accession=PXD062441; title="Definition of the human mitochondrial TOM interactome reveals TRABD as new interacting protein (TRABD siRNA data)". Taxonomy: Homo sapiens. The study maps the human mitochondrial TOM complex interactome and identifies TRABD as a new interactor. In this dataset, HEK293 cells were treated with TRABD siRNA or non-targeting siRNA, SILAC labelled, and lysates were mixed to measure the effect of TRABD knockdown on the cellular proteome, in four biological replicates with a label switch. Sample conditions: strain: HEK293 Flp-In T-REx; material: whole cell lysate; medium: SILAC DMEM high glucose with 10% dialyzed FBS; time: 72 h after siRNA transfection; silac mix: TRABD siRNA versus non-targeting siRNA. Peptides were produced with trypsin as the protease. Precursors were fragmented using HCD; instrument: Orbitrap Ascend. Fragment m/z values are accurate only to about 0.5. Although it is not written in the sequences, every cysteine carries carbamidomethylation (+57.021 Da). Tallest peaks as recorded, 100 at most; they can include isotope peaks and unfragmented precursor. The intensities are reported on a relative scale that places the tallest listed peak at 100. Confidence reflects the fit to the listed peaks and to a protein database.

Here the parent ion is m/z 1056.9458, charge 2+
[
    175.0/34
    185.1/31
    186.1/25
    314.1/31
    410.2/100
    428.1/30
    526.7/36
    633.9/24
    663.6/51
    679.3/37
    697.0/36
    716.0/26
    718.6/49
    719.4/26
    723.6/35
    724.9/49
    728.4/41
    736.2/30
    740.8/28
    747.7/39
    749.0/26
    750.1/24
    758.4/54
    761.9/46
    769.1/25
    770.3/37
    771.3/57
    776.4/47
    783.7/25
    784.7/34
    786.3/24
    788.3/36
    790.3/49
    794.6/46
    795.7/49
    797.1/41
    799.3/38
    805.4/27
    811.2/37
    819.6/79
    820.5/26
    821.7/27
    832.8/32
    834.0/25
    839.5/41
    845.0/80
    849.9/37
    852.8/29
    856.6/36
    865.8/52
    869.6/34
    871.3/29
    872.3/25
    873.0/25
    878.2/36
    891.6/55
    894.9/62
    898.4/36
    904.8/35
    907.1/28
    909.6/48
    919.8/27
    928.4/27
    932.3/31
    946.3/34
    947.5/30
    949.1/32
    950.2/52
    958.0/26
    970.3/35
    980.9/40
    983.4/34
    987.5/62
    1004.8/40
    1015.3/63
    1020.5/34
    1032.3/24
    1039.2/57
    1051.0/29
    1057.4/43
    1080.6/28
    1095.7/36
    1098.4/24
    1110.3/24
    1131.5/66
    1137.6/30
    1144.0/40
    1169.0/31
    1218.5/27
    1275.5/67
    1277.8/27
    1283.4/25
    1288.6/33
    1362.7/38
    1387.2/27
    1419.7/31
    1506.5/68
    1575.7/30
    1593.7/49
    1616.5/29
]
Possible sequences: {"SSGNSSSSGSGSGSTSAGSSSPGAR[+10.0083]": "firm"}
Mods: a heavy SILAC label on R25; Molecular formula: C70[13C]6H127N25[15N]4O41; Calculated mass: 2111.8827 Da; Matched intensity: 22%; Cleavages seen: 15 of 24; Protein: Aspartyl/asparaginyl beta-hydroxylase (ASPH, Q12797); Position in protein: 9-33; Order not shown by the fragments: G3-S6, T15-S16, G18-S20, P22-A24
Marked peaks: y1+ at 185.1 | y4+ at 410.2 | y8+ at 728.4 | y9+ at 799.3 | y11+ at 987.5 | y13+ at 1131.5 | y14+ at 1218.5 | y15+ at 1275.5 | y16+ at 1362.7 | y17+ at 1419.7 | y18+ at 1506.5 | y19+ at 1593.7 | b2+ at 175.0 | b13+ at 1039.2 | b20+ at 1616.5 | y19-H2O+ at 1575.7 | b11-NH3+ at 878.2 | a14+ at 1098.4